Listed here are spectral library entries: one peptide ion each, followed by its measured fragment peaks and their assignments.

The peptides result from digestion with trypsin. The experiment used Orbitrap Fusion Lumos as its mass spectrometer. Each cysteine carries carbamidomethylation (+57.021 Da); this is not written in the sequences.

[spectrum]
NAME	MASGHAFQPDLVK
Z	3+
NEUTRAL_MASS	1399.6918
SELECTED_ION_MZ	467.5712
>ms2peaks
571.3455/100.0% <y5>
104.0527/98.9% <Imm-M>
917.5075/63.0% <y8>
175.0897/59.8% <a2>
147.1126/54.5% <y1>
846.4707/48.5% <y7>
353.1561/46.8% <internal ASGH>
1269.6572/46.5% <y12>
326.1701/45.4% <internal PDL>
911.3984/40.6%
699.3103/39.8%
110.0711/38.8% <Imm-H>
213.0866/38.0% <internal PD>
1054.5670/35.2% <y9>
130.0681/35.1%
130.0858/31.4% <y1-NH3>
282.1190/30.2% <internal SGH>
246.1807/29.6% <y2>
628.2819/28.7%
424.1928/27.3%
359.2646/26.4% <y3>
129.1021/26.0% <y1-H2O>
325.1609/25.3%
1198.6178/25.1% <y11>
1024.4833/23.1%
682.3847/22.0%
203.0846/16.0% <b2>
571.2584/15.7%
500.2266/14.7%
425.2444/14.4%
840.3618/13.3%
120.0806/13.2% <Imm-F>
953.4418/13.1%
396.1982/12.9%
195.0878/11.1% <internal GH>
397.2457/10.5%
1251.6479/10.4% <y12-H2O>
101.0709/10.0% <Imm-Q>
716.4276/9.7%
782.3591/9.5%
209.1041/9.3% <internal HA>
588.2886/8.6%
507.2358/8.3%
264.1082/8.3% <internal SGH-H2O>
167.0930/7.8% <internal GH-CO>
143.0814/7.7%
474.2921/7.7% <y4>
409.2069/7.6%
1076.5527/7.5%
830.3529/7.5% <b8>
437.1976/7.3%
555.2335/7.0% <b6>
543.2675/6.8%
702.2991/6.8% <b7>
994.4385/6.6%
809.3901/6.4%
517.2536/6.4%
266.1248/6.1% <internal GHA>
654.2965/6.1%
556.3044/6.0%
191.0847/5.9%
1123.5530/5.9%
324.1175/5.6%
672.3316/5.6%
Match confidence: 99%